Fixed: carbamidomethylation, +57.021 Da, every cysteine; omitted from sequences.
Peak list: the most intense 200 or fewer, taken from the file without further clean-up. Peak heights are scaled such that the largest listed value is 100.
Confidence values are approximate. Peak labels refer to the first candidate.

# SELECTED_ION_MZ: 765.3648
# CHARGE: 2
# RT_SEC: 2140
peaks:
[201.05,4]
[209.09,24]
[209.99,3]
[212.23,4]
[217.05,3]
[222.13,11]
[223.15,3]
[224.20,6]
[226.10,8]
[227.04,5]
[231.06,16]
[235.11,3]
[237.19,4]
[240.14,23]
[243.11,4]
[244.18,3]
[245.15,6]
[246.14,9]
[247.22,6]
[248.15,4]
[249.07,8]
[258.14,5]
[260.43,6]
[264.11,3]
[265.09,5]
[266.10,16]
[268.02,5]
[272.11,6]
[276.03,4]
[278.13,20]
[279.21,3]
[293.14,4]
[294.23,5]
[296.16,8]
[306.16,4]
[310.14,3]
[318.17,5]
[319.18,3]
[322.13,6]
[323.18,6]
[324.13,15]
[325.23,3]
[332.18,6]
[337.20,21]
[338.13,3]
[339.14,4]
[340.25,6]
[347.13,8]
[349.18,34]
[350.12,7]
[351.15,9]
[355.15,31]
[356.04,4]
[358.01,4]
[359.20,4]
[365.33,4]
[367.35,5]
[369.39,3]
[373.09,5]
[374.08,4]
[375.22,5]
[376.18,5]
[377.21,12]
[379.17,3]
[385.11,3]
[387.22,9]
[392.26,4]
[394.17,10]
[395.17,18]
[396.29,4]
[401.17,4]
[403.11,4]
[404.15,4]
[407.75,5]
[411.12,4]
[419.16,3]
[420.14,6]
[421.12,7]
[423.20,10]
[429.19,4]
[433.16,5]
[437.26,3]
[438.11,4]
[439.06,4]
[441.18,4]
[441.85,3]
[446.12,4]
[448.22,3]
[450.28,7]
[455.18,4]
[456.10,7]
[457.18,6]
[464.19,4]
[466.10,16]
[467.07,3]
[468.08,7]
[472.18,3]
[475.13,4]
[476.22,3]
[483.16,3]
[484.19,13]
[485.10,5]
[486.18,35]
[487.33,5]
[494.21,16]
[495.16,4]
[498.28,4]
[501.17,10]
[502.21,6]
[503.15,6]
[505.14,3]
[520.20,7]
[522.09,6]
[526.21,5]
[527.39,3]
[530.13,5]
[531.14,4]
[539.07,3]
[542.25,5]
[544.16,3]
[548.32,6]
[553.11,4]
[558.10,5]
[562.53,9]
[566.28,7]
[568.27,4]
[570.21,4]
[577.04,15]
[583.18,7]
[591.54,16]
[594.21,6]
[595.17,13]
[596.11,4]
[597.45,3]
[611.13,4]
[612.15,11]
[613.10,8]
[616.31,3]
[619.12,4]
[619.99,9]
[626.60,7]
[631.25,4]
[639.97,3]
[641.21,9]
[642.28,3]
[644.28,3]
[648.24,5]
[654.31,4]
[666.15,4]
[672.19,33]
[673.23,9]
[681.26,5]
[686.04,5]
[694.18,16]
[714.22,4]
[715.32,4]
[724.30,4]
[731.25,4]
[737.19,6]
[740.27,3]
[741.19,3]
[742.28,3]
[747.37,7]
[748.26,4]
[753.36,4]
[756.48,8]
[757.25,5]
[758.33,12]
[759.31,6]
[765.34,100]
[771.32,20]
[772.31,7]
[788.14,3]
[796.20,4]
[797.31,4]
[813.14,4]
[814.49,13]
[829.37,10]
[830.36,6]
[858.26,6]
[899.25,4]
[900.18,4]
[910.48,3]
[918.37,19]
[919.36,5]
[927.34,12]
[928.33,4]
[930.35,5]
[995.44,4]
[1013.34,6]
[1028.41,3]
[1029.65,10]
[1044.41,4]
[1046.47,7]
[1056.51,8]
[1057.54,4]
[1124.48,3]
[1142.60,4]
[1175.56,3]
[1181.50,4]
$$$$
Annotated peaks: [(278.13, "y2 +MK"), (349.18, "y3 +A"), (486.18, "y4 +H"), (672.19, "y5 +W"), (771.32, "y6 +V"), (918.37, "y7 +F"), (1046.47, "y8 +Q"), (1175.56, "y9 +E"), (240.14, "b2 +(-17.03)-QK"), (355.15, "b3 +D"), (484.19, "b4 +E"), (612.15, "b5 +Q"), (1044.41, "b8 +FVW"), (1181.50, "b9 +H"), (654.31, "y5-H2O"), (222.13, "b2-H2O"), (337.20, "b3-H2O"), (466.10, "b4-H2O"), (594.21, "b5-H2O"), (595.17, "b5-NH3"), (756.48, "parent-H2O++"), (350.12, "y3 isotope"), (356.04, "b3 isotope"), (485.10, "b4 isotope"), (487.33, "y4 isotope"), (596.11, "b5-NH3 isotope"), (673.23, "y5 isotope"), (772.31, "y6 isotope"), (919.36, "y7 isotope")]
Proposed sequence: (-17.03)-QKDEQFVWHAMK [0.99]
Elemental formula: C70H100N18O19S; Monoisotopic mass: 1528.7133 Da; Share of listed intensity explained: 26%; Backbone bonds with an ion: 9 of 11; Source protein: Uncharacterized aminotransferase YhxA (yhxA, P33189); Protein positions: 17-28; Measured neutral mass: 1528.715 Da; Order not fixed by the main ion series: Q1-K2, M11-K12

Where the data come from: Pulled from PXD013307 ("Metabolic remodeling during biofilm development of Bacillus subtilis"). Source species: Bacillus subtilis subsp. subtilis NCIB 3610 = ATCC 6051 = DSM 10. Experimental condition: strain: NCIB 3610; material: pellicle biofilm cells; time: 32 h. The enzyme used for digestion was trypsin. MS/MS fragmentation: HCD. Low-resolution MS/MS; allow 0.5 m/z on fragment masses.